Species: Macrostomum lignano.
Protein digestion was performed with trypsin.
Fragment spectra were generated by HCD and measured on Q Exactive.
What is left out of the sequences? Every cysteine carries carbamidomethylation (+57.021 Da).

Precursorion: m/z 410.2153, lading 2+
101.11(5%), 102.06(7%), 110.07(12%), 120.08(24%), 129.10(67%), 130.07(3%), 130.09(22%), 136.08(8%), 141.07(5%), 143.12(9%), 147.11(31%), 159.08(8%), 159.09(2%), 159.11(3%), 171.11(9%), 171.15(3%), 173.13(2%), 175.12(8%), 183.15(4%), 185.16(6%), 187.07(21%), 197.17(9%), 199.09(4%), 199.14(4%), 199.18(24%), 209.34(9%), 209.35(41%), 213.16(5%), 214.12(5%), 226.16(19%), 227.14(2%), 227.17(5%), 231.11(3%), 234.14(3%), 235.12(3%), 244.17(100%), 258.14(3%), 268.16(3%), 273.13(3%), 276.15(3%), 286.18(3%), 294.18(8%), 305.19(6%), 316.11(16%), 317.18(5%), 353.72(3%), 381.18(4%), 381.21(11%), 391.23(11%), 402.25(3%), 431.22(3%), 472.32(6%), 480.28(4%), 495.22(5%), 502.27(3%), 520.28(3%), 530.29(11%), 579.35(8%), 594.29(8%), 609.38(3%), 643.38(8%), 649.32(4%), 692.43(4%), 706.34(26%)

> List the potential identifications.
LGEEFPK
Probability: 99%

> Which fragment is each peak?
| m/z | ion |
|---|---|
| 244.17 | y2 |
| 129.10 | y1-H2O |
| 147.11 | y1 |
| 706.34 | y6 |
| 120.08 | immonium F |
| 130.09 | y1-NH3 |
| 226.16 | y2-H2O |
| 316.11 | internal GEE |
| 391.23 | y3 |
| 143.12 | a2 |
| 171.11 | b2 |
| 102.06 | immonium E |
| 101.11 | immonium K |
| 649.32 | y5 |
| 502.27 | y4-H2O |
| 520.28 | y4 |
| 227.14 | y2-NH3 |

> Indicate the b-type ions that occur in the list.
b2.